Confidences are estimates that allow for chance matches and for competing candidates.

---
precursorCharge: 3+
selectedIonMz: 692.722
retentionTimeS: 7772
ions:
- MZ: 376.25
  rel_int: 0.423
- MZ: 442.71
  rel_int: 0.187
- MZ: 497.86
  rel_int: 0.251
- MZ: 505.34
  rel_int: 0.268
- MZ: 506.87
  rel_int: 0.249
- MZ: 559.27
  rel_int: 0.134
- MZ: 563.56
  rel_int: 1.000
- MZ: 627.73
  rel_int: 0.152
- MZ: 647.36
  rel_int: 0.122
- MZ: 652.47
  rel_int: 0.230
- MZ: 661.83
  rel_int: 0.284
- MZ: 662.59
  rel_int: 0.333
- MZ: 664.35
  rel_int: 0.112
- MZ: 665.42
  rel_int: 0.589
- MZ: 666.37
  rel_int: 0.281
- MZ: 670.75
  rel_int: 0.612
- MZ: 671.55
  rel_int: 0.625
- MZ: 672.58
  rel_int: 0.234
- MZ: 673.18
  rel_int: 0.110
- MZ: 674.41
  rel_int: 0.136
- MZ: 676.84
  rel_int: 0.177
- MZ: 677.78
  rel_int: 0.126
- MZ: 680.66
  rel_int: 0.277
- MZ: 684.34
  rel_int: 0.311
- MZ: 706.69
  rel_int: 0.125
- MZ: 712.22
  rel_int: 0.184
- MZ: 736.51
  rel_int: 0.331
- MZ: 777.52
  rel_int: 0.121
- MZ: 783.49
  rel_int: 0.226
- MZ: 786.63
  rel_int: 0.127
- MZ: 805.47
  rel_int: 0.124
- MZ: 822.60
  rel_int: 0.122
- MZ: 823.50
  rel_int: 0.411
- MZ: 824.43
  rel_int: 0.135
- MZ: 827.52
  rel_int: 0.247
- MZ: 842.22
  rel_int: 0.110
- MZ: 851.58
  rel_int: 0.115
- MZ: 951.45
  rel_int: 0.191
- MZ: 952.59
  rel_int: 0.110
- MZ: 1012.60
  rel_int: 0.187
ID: [+229.1629]-LQQALTQLQSAC[+57.0215]EK[+229.1629]
Confidence in the match: 0.99
Other contenders: nothing close
Matched intensity: 62%; Cleavages seen: 8 of 13; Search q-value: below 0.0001; Species: Homo sapiens; Precursor neutral mass: 2075.144 Da; Order not shown by the fragments: L1-L5, T6-Q7
Ions assigned:
376.25  y1
497.86  b7-18^2
505.34  y2
506.87  b7^2
563.56  b8^2
627.73  b9^2
647.36  y9^2 or y3-18
652.47  b4-18
665.42  y3
666.37  y3+i
670.75  b10^2
706.69  b11^2
736.51  y4
777.52  b12-18^2
783.49  b5
786.63  b12^2
805.47  y5-18
823.50  y5
824.43  y5+i
951.45  y6
952.59  y6+i
1012.60  b7

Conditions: This sample is of Homo sapiens origin. The proteins were cleaved with trypsin. Acquired on Orbitrap Fusion with CID. Fragment masses are of low resolution, good to about 0.5 m/z.